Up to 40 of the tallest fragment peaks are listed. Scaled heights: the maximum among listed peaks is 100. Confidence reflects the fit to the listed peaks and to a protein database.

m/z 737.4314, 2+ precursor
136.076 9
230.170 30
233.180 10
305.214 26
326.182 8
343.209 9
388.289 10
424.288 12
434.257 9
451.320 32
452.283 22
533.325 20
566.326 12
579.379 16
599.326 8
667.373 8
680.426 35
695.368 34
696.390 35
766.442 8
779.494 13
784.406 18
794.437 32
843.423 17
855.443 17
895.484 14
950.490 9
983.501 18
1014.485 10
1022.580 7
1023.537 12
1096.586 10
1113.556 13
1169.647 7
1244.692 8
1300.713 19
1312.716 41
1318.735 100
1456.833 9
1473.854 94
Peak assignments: 451.320 [y(1) +K(+304.21)], 579.379 [y(2) +Q], 680.426 [y(3) +T], 779.494 [y(4) +V], 1022.580 [y(6) +NE], 452.283 [b(1) +(+304.21)-F], 566.326 [b(2) +N], 695.368 [b(3) +E], 794.437 [b(4) +V], 895.484 [b(5) +T], 1023.537 [b(6) +Q], 424.288 [a(1)], 667.373 [a(3)], 766.442 [a(4)], 1473.854 [precursor], 305.214 [tag ion]
Best hit: (+304.21)-FNEVTQK(+304.21), secure
Error: -0.1 ppm | Protein match: Fibrillin-1 (LOC103055890, A0A9F2Q3J5) | Location: 288-294 | Taxon: Python bivittatus

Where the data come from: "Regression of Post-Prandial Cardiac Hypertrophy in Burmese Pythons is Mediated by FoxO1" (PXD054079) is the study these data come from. The sample under study is from Python bivittatus. Experimental condition: material: heart ventricle tissue; mixed: pooled feeding timepoints (TMT multiplex). The peptides result from digestion with trypsin. Instrument of acquisition: Q Exactive HF-X. Peaks come from MaxQuant's processed lists, in which most multiply charged fragments are given as 1+.